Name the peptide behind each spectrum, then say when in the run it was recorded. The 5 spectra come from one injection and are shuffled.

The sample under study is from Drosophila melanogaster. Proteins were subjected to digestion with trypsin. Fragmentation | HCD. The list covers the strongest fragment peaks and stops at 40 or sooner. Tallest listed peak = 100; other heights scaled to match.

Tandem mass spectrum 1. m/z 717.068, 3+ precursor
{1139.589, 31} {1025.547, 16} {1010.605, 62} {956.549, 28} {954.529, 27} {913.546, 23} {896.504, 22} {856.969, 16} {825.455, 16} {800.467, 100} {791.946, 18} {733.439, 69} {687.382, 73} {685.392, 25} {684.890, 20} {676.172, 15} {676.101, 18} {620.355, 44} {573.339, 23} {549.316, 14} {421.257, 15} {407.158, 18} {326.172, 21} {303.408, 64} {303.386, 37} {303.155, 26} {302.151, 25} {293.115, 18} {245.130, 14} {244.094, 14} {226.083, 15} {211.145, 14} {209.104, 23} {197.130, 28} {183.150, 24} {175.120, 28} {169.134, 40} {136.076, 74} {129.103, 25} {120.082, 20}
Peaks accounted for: 175.12 y1, 573.34 y5, 687.38 y6, 800.47 y7, 913.55 y8, 1010.61 y9, 209.10 b2, 421.26 b4, 549.32 b5, 620.36 b6, 733.44 b7, 896.50 b8, 1025.55 b9, 1139.59 b10, 183.15 internal PL-CO, 211.15 internal PL, 226.08 internal EN-H2O, 244.09 internal EN, 293.12 internal YE, 407.16 internal YEN, 136.08 imm. Y
Rank 1: AHLVQAIYENPLLNGEVIR
Confidence: 99%
Eluted at 127.5 min

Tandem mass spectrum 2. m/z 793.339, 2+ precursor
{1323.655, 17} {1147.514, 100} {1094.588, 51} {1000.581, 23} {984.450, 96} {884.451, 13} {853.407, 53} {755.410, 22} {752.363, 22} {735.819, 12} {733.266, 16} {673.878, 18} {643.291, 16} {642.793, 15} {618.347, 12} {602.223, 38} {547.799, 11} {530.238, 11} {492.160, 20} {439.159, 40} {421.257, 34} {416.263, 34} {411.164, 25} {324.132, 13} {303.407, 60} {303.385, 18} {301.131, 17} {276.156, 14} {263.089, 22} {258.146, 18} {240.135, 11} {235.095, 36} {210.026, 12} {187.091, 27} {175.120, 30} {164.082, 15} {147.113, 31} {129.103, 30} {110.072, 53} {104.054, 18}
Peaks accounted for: 175.12 y1, 421.26 y3, 752.36 y6, 853.41 y7, 984.45 y8, 1147.51 y9, 642.79 y10++, 735.82 y12++, 439.16 b4, 602.22 b5, 733.27 b6, 411.16 a4, 301.13 internal HY, 324.13 internal GEH, 104.05 imm. M, 110.07 imm. H, 643.29 y10++ isotope
Rank 1: N[Deamidated]GEHYMTSEDFVR
Confidence: 99%
Eluted at 87.6 min

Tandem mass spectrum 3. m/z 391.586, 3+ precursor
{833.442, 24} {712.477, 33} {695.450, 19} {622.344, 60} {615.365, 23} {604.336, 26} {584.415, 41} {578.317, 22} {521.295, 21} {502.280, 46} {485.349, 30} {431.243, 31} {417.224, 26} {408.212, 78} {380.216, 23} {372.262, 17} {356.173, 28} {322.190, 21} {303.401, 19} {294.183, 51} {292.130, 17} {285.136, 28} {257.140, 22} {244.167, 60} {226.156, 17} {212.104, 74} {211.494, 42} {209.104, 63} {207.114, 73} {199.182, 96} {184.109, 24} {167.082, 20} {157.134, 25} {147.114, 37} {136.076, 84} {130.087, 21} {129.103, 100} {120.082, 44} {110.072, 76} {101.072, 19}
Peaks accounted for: 147.11 y1, 244.17 y2, 372.26 y3, 485.35 y4, 584.42 y5, 712.48 y6, 129.10 y1-H2O, 130.09 y1-NH3, 226.16 y2-H2O, 695.45 y6-NH3, 199.18 a2, 101.07 imm. Q, 136.08 imm. Y
Rank 1: LIAYQVLKPK
Confidence: 99%
Eluted at 85.4 min

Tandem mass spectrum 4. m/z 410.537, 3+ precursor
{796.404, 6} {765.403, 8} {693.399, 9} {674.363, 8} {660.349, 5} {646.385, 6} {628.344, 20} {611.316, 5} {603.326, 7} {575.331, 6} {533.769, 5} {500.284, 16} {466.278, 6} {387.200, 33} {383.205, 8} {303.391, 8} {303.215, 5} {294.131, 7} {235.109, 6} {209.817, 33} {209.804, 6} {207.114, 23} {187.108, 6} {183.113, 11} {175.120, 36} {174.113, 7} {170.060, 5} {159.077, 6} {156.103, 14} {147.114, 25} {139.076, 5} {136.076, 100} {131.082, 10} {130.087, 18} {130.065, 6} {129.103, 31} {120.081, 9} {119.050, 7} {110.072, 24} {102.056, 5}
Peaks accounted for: 175.12 y1, 387.20 y3, 500.28 y4, 628.34 y5, 765.40 y6, 383.21 y6++, 533.77 y9++, 235.11 b2, 611.32 y5-NH3, 207.11 a2, 102.06 imm. E, 110.07 imm. H, 136.08 imm. Y
Rank 1: YATEHQIPDR
Confidence: 99%
Eluted at 52.4 min

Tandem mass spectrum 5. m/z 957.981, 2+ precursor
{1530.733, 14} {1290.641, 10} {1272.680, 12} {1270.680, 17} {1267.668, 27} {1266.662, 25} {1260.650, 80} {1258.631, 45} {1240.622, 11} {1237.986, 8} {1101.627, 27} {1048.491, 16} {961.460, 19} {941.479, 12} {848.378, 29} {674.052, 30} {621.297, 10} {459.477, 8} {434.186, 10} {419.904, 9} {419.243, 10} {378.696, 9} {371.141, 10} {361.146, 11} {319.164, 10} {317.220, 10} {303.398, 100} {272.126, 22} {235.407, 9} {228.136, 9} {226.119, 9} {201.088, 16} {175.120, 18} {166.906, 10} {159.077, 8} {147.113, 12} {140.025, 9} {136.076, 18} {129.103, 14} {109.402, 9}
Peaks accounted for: 147.11 y1, 319.16 y3, 434.19 y4, 848.38 y9, 961.46 y10, 1048.49 y11, 1258.63 y13, 1530.73 y16, 201.09 b2, 272.13 b3, 129.10 y1-H2O, 1240.62 y13-H2O
Rank 1: EAALGTNPLSLGANATN[Deamidated]GDK
Confidence: 95%
Eluted at 99.3 min